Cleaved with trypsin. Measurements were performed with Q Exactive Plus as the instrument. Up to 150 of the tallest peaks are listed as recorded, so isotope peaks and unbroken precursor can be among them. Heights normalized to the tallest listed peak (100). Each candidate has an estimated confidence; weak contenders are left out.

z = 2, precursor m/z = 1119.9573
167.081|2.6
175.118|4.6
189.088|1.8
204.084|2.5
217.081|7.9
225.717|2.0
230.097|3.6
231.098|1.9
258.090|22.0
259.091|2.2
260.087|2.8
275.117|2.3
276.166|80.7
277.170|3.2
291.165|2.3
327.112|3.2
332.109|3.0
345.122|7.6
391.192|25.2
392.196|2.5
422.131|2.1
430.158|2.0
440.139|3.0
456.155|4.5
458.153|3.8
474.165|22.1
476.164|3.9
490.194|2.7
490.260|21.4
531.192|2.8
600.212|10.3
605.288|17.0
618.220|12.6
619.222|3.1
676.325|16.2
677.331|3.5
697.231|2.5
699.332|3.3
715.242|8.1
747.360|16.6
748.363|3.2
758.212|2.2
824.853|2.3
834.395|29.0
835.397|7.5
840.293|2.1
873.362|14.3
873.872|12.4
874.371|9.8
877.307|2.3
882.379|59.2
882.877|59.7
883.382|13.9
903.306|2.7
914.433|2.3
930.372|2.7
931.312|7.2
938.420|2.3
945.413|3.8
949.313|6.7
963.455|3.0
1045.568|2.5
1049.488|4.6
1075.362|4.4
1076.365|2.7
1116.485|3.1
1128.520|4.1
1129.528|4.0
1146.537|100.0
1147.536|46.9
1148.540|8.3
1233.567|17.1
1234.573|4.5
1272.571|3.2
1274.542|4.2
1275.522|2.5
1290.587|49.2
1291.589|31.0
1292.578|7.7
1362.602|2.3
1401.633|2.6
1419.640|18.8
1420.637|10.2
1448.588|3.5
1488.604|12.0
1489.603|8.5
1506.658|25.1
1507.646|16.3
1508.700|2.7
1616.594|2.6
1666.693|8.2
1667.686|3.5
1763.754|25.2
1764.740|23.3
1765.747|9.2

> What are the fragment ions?
175.118 y1 | 276.166 y2 | 391.192 y3 | 490.260 y4 | 605.288 y5 | 676.325 y6 | 747.360 y7 | 834.395 y8 | 1049.488 y10 | 1146.537 y11 | 1233.567 y12 | 1290.587 y13 | 1419.640 y14 | 1506.658 y15 | 1666.693 y16 | 1763.754 y17 | 882.379 y17²⁺ | 217.081 b2 | 332.109 b3 | 476.164 b5 | 949.313 b9 | 1128.520 y11-H2O | 1272.571 y13-H2O | 1401.633 y14-H2O | 824.853 y16-H2O²⁺ | 458.153 b5-H2O | 931.312 b9-H2O | 1075.362 b11-H2O | 1616.594 b17-H2O | 189.088 a2 | 230.097 int PC(cam)-CO | 258.090 int PC(cam) | 260.087 int DGS | 327.112 int SPC(cam)-H2O | 345.122 int SPC(cam) | 474.165 int PC(cam)SE | 618.220 int PC(cam)SEGS | 259.091 int PC(cam) 13C | 277.170 y2 13C | 392.196 y3 13C | 619.222 int PC(cam)SEGS 13C | 677.331 y6 13C | 748.363 y7 13C | 835.397 y8 13C | 882.877 y17²⁺ 13C | 883.382 y17²⁺ 13C2 | 1076.365 b11-H2O 13C | 1129.528 y11-H2O 13C | 1147.536 y11 13C | 1148.540 y11 13C2 | 1234.573 y12 13C | 1291.589 y13 13C | 1420.637 y14 13C | 1667.686 y16 13C

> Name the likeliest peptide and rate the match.
1) SEDGSPC(cam)SEGSPSQSAADVDTR, 99%

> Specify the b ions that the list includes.
b2, b3, b5 and b9.

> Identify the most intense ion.
The ion y11 gives the peak at m/z 1146.537; it corresponds to the last 11 residues (PSQSAADVDTR), charge 1+.